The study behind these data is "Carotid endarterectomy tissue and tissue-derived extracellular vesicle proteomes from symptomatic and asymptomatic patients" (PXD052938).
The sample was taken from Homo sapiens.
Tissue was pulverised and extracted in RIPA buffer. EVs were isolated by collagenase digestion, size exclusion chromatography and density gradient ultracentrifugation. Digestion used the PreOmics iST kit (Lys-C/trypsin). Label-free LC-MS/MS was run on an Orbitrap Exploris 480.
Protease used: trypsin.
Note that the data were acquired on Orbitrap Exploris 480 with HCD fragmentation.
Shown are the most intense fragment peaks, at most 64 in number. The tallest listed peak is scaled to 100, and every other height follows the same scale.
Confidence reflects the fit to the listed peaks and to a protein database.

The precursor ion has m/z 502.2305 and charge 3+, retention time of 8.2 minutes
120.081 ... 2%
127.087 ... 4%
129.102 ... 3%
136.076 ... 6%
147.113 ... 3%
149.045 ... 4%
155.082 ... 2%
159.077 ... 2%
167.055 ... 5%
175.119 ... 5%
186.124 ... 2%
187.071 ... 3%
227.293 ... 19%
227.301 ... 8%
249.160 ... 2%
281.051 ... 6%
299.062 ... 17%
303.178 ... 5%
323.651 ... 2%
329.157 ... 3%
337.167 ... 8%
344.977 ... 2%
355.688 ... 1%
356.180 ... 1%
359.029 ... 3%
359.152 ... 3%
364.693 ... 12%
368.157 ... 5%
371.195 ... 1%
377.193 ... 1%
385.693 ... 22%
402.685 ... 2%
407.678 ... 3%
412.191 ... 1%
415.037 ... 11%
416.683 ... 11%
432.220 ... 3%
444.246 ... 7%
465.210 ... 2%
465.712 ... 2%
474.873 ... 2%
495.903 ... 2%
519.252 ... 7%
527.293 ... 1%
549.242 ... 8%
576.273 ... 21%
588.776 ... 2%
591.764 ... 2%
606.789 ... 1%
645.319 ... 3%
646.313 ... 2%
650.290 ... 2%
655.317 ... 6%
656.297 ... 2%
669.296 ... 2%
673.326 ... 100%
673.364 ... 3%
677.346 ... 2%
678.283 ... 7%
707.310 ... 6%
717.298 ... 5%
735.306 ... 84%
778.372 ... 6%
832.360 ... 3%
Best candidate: GYRGDEGPPGSEGAR (prob. 0.99)
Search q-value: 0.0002
Species: Homo sapiens
Measured neutral mass: 1503.670 Da
Matched peaks: 127.087 (internal GP-CO), 136.076 (imm(Y)), 155.082 (internal GP), 159.077 (internal EG-CO), 175.119 (y1), 187.071 (internal EG), 303.178 (y3), 329.157 (internal RGD), 337.167 (y7^2+), 359.152 (b7-H2O^2+), 368.157 (b7^2+), 377.193 (b3), 385.693 (y8^2+), 407.678 (b8-H2O^2+), 416.683 (b8^2+), 432.220 (y4), 465.210 (b9^2+), 465.712 (b9^2+ isotope), 519.252 (y5), 549.242 (b5), 576.273 (y6), 650.290 (a6), 655.317 (y7-H2O), 656.297 (y7-NH3), 673.326 (y7), 678.283 (b6), 707.310 (a7), 717.298 (b7-H2O), 735.306 (b7), 832.360 (b8)